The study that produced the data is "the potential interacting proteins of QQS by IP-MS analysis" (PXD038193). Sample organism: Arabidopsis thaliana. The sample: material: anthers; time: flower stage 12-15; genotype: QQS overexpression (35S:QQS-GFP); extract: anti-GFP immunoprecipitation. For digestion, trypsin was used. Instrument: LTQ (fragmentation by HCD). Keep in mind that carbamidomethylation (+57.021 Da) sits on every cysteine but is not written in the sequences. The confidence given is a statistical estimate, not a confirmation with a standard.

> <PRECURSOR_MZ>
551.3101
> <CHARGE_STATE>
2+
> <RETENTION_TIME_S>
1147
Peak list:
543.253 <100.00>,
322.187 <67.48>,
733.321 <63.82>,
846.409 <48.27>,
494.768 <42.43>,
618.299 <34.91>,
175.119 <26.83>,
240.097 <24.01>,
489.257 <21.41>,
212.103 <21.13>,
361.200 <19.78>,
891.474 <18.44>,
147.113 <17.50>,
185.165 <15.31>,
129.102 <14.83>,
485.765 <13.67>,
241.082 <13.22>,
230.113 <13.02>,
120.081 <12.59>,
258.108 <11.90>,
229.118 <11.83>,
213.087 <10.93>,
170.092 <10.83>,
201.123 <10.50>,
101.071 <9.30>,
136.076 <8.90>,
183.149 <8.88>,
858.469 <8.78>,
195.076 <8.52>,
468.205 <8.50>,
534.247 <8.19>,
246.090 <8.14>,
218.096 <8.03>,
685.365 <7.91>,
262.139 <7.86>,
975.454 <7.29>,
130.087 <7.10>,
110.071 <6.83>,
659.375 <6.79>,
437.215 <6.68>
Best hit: LPGTSTAIVDK 90%
Formula: C48H84N12O17
Theoretical neutral mass: 1100.6077 Da
Error: -1.9 ppm
Bond coverage: 4 of 10
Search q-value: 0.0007
Precursor neutral mass: 1100.606 Da
Order not fixed by the main ion series: G3-V9
Annotation: 147.113 (y1); 262.139 (y2); 891.474 (y9); 494.768 (y10++); 129.102 (y1-H2O); 130.087 (y1-NH3); 485.765 (y10-H2O++); 183.149 (a2)
Likely co-fragmented peptide: QEIDEQWR, 2+, precursor 552.26. Ions: 175.119 (y1); 258.108 (b2); 361.200 (y2); 489.257 (y3); 618.299 (y4); 846.409 (y6); 975.454 (y7)